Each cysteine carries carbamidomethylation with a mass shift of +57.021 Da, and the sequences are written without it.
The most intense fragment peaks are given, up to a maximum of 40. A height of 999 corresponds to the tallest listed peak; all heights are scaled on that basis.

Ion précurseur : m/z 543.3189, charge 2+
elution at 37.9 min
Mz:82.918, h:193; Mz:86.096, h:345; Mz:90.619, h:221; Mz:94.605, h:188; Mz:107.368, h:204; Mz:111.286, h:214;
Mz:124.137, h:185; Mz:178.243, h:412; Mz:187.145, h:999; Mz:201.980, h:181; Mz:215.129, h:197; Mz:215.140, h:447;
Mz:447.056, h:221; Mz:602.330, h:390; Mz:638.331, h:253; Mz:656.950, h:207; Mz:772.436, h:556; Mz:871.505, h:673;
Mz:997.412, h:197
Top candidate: TIVGLAIEGGR
Posterior probability: 90%
Monoisotopic mass: 1084.6241 Da
Intensity explained: 54%
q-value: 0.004
Observed mass: 1084.623 Da
Residues whose order the peaks leave open: T1-I2, G4-L5, A6-R11
Matched peaks: 86.096 [L/I immonium]; 187.145 [a2]; 215.140 [b2]; 602.330 [y6]; 772.436 [y8]; 871.505 [y9]

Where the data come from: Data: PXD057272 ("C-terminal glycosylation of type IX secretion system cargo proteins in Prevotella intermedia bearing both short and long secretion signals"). The origin of the sample is Prevotella intermedia ATCC 25611 = DSM 20706. Recorded for this sample: strain: ATCC 25611; medium: brain-heart infusion and tryptic soy broth with hemin, vitamin K and cysteine; time: 24 h growth. The peptides result from digestion with trypsin. Which instrument? Orbitrap Fusion Lumos.